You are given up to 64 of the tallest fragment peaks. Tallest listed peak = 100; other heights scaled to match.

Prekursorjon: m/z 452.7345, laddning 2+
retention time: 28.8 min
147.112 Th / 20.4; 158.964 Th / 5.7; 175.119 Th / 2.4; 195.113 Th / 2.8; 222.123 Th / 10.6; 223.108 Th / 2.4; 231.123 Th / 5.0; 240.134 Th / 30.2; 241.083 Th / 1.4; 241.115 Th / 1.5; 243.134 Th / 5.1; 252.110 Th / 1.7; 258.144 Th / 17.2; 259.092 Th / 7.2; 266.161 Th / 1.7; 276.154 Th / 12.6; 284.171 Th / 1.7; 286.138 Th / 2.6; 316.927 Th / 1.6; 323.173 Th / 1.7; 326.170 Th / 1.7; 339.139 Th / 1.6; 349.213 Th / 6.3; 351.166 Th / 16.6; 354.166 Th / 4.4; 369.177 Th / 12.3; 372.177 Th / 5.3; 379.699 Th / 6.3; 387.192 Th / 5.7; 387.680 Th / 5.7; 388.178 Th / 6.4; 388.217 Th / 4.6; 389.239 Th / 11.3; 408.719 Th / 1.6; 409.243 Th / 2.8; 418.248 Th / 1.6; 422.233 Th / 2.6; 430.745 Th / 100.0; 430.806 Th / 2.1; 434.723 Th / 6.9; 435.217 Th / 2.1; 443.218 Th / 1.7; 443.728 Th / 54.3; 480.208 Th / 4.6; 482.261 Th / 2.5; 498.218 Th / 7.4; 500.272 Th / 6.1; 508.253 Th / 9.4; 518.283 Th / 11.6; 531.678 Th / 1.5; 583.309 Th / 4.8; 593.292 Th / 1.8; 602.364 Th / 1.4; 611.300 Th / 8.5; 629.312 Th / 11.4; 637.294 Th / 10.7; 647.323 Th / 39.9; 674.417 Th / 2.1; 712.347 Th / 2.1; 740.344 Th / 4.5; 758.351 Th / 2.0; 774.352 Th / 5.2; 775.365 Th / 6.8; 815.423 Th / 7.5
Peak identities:
y1 +K 147.11
y2 +E 276.15
y3 +I 389.24
y4 +E 518.28
y5 +E 647.32
y6++ +K 388.22
b2 +EK 258.14
b3 +E 387.19
b5 +EI 629.31
b6 +E 758.35
y4-H2O 500.27
y6-NH3++ 379.70
b2-H2O 240.13
b2-NH3 241.12
b3-H2O 369.18
b4-H2O 498.22
b5-H2O 611.30
b6-H2O 740.34
prec-H2O++ 443.73
EE-H2O internal 241.08
EI internal 243.13
EE internal 259.09
EEI-H2O internal 354.17
EEI internal 372.18
Best hit: EKEEIEK, about even, 50%; EKEELEK, about even, 50%
Mass alone cannot separate the I and L versions.

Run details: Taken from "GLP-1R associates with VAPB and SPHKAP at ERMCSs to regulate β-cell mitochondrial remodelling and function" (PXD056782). Organism: Rattus norvegicus. Sample conditions: material: beta cell line (insulinoma cells); extract: anti-FLAG co-immunoprecipitate, on-bead tryptic digest. Protease: trypsin. Instrument: Q Exactive; fragmentation: HCD.